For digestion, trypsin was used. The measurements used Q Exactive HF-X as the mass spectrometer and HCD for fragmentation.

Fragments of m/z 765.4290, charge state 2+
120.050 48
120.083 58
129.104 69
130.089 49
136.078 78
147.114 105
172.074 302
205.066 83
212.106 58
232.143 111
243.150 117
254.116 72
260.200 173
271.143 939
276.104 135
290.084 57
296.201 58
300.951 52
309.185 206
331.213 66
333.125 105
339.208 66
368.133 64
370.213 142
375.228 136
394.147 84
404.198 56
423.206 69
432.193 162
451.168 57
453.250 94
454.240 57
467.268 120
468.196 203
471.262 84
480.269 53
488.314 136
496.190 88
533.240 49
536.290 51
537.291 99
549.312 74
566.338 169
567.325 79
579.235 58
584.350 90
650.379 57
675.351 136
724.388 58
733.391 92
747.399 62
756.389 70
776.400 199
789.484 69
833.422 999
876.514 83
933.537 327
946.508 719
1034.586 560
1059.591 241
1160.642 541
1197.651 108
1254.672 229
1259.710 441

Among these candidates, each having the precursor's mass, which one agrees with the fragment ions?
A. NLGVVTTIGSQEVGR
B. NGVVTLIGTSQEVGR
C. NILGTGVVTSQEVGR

Candidate B, NGVVTLIGTSQEVGR. Match counts for b and y ions: 5 for A, 14 for B and 4 for C.

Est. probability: 0.99
Annotation: 232.143 -> y2, 331.213 -> y3, 675.351 -> y6, 776.400 -> y7, 833.422 -> y8, 946.508 -> y9, 1059.591 -> y10, 1160.642 -> y11, 1259.710 -> y12, 172.074 -> b2, 271.143 -> b3, 370.213 -> b4, 471.262 -> b5, 584.350 -> b6, 254.116 -> b3-17, 453.250 -> b5-18, 454.240 -> b5-17, 566.338 -> b6-18, 567.325 -> b6-17, 243.150 -> a3
Likely co-fragmented peptide: AGM[Oxidation]GYTGSSTILDLK (2+, m/z 765.39): 147.114 -> y1, 260.200 -> y2, 276.104 -> b3, 333.125 -> b4, 375.228 -> y3, 488.314 -> y4, 496.190 -> b5, 789.484 -> y7, 876.514 -> y8, 933.537 -> y9, 1034.586 -> y10, 1197.651 -> y11, 1254.672 -> y12